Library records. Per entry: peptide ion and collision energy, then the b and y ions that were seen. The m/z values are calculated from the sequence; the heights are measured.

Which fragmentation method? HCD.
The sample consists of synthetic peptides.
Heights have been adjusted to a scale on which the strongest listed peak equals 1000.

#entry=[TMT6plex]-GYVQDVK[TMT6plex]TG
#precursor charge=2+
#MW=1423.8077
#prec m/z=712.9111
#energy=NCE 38
#MZ Intensity Annotation
287.192 250 b(1)
450.255 542 b(2)
534.345 344 y(3)
549.323 354 b(3)
624.871 490 b(7)^2+
633.413 688 y(4)
675.395 125 b(8)^2+
677.382 208 b(4)
748.440 198 y(5)
792.409 1000 b(5)
876.499 229 y(6)
891.477 240 b(6)
975.567 167 y(7)
1138.631 83 y(8)

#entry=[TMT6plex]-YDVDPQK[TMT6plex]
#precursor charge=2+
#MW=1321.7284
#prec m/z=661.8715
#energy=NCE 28
#MZ Intensity Annotation
376.276 70 y(1)
393.234 50 b(1)
504.334 10 y(2)
508.260 170 b(2)
601.387 1000 y(3)
607.329 60 b(3)
716.414 40 y(4)
722.356 900 b(4)
815.482 60 y(5)
930.509 40 y(6)
947.467 10 b(6)

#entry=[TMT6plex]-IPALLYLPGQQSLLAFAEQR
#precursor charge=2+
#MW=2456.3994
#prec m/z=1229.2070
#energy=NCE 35
#MZ Intensity Annotation
175.119 40 y(1)
303.178 110 y(2)
343.254 770 b(1)
432.220 20 y(3)
440.307 30 b(2)
503.257 40 y(4)
511.344 140 b(3)
624.428 230 b(4)
650.326 40 y(5)
721.363 50 y(6)
722.881 20 y(13)^2+
737.512 250 b(5)
779.423 10 y(14)^2+
834.447 40 y(7)
900.576 330 b(6)
947.531 20 y(8)
1013.660 290 b(7)
1034.563 40 y(9)
1058.083 20 y(19)^2+
1162.621 50 y(10)
1290.680 30 y(11)
1295.792 10 b(10)
1347.702 70 y(12)
1444.754 1000 y(13)
1557.838 210 y(14)
1623.967 10 b(13)
1720.902 210 y(15)
1737.051 10 b(14)
1833.986 100 y(16)
1947.070 30 y(17)

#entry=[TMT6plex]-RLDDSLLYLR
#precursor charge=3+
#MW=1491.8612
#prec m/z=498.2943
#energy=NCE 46
#MZ Intensity Annotation
175.119 1000 y(1)
193.639 340 b(1)^2+
288.203 150 y(2)
307.695 740 b(3)^2+
365.208 710 b(4)^2+
386.271 90 b(1)
408.724 390 b(5)^2+
451.266 750 y(3)
465.266 170 b(6)^2+
499.355 50 b(2)
521.808 40 b(7)^2+
564.350 320 y(4)
614.382 100 b(3)
677.434 80 y(5)
729.409 250 b(4)
764.466 160 y(6)
816.441 150 b(5)
879.493 50 y(7)
929.525 110 b(6)
994.520 20 y(8)
1042.609 20 b(7)
1107.604 20 y(9)

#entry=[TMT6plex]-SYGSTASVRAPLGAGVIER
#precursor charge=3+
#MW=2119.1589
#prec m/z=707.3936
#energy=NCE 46
#MZ Intensity Annotation
175.119 1000 y(1)
304.162 120 y(2)
317.202 320 b(1)
417.246 60 y(3)
480.266 120 b(2)
537.287 190 b(3)
569.806 110 b(9)^2+
573.336 90 y(5)
605.325 40 b(10)^2+
624.319 220 b(4)
644.373 50 y(6)
725.367 250 b(5)
738.904 50 b(13)^2+
774.423 30 b(14)^2+
796.404 130 b(6)
802.933 120 b(15)^2+
814.478 100 y(8)
883.436 160 b(7)
911.531 210 y(9)
982.568 160 y(10)

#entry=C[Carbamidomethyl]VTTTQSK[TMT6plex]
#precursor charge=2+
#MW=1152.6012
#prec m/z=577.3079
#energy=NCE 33
#MZ Intensity Annotation
260.106 550 b(2)
346.711 70 y(4)^2+
361.154 410 b(3)
376.276 320 y(1)
463.308 810 y(2)
591.366 660 y(3)
692.414 600 y(4)
793.462 550 y(5)
894.509 1000 y(6)

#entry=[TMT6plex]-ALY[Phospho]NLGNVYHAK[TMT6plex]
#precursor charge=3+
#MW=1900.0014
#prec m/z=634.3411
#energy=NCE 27
#MZ Intensity Annotation
292.690 840 y(3)^2+
301.207 80 b(1)
374.221 680 y(4)^2+
376.276 440 y(1)
414.291 60 b(2)
423.755 280 y(5)^2+
447.313 860 y(2)
480.777 160 y(6)^2+
509.288 320 y(7)^2+
565.830 60 y(8)^2+
584.372 1000 y(3)
727.855 520 b(10)^2+
744.366 60 y(10)^2+
747.435 590 y(4)
763.374 250 b(11)^2+
771.364 190 b(4)
800.908 60 y(11)^2+
884.448 220 b(5)
941.469 140 b(6)
1055.512 270 b(7)
1154.581 210 b(8)
1317.644 210 b(9)

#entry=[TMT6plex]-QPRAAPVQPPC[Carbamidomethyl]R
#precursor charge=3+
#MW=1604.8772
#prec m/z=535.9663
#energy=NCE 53
#MZ Intensity Annotation
175.119 460 y(1)
216.605 20 y(3)^2+
265.131 20 y(4)^2+
306.195 410 b(3)^2+
335.150 70 y(2)
341.714 110 b(4)^2+
358.229 1000 b(1)
377.232 710 b(5)^2+
425.758 280 b(6)^2+
432.202 260 y(3)
455.282 60 b(2)
475.293 170 b(7)^2+
529.255 440 y(4)
539.322 70 b(8)^2+
611.383 30 b(3)
624.835 20 y(11)^2+
657.314 60 y(5)
682.420 20 b(4)
753.457 20 b(5)
756.382 40 y(6)
850.510 20 b(6)
853.435 110 y(7)
924.472 40 y(8)
949.578 20 b(7)
995.509 50 y(9)
1077.637 10 b(8)

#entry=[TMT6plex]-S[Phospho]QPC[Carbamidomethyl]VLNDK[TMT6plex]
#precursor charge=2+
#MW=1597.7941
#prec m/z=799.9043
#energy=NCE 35
#MZ Intensity Annotation
376.276 1000 y(1)
397.169 280 b(1)
491.303 160 y(2)
525.227 50 b(2)
537.794 70 y(7)^2+
605.346 280 y(3)
718.430 300 y(4)
817.498 110 y(5)
881.379 40 b(5)
977.529 60 y(6)
994.463 20 b(6)
1074.582 470 y(7)
1108.506 20 b(7)
1202.640 50 y(8)